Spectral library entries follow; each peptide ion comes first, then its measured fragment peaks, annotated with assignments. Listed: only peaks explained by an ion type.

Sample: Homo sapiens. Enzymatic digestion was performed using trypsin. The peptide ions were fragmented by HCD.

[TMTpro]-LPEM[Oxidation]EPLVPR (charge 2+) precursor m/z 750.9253
  175.118 ... 11 y1
  255.145 ... 21 y2-NH3
  272.171 ... 25 y2
  305.215 ... 30 tag ion
  371.240 ... 5 y3
  390.304 ... 38 a1
  418.299 ... 83 b1
  429.225 ... 85 y7++
  581.375 ... 68 y5
  616.400 ... 6 a3
  644.394 ... 11 b3
  710.418 ... 9 y6
  718.923 ... 99 parent-CH4SO++
  727.428 ... 6 b4-CH4SO
  793.453 ... 19 y7-CH4SO
  856.473 ... 21 b5-CH4SO
  857.451 ... 11 y7
  920.471 ... 14 b5
  1019.548 ... 100 y9-CH4SO
  1066.612 ... 5 b7-CH4SO
  1083.543 ... 17 y9
Match confidence: 99%